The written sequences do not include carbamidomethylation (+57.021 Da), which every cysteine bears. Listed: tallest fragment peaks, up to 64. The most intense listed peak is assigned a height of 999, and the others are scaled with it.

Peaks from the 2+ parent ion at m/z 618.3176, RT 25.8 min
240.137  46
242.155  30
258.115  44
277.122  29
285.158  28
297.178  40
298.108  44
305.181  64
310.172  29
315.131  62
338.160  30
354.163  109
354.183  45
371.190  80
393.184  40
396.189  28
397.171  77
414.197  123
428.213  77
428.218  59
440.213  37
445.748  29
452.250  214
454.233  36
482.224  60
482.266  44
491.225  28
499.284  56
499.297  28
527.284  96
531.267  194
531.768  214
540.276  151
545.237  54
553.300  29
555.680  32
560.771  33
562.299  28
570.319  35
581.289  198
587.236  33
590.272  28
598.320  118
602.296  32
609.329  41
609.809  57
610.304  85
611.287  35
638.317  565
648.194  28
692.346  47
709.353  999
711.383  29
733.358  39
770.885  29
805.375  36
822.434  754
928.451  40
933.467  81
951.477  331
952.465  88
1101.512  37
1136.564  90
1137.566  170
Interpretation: VGQELAGEFGTK
Assignment confidence: confident, 99%
Other possibilities: none close
Formula: C54H86N14O19; Theoretical neutral mass: 1234.6194 Da; Mass error: +1.0 ppm; Cleavages seen: 9 of 11; Source protein: Arginine--tRNA ligase (argS, Q57DN0); Species: Brucella abortus
Marked peaks:
285.158 b3+
305.181 y3+
315.131 int GQE
371.190 int QEL
396.189 b4-H2O+
397.171 b4-NH3+
414.197 b4+
428.213 int GQEL
452.250 y4+
527.284 b5+
531.267 y10-H2O++
531.768 y10-NH3++
540.276 y10++
581.289 y5+
598.320 b6+
609.809 precursor-NH3++
638.317 y6+
709.353 y7+
822.434 y8+
933.467 y9-H2O+
951.477 y9+
1136.564 y11+

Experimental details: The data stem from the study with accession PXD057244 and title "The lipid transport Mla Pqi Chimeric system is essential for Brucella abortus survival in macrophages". Sample from Brucella abortus. Sample conditions: material: cell lysate; extract: Strep-tag affinity pull-down of MpcA (MagStrep XT beads). The protein sample was treated with trypsin for digestion. Instrument for these spectra: timsTOF Pro.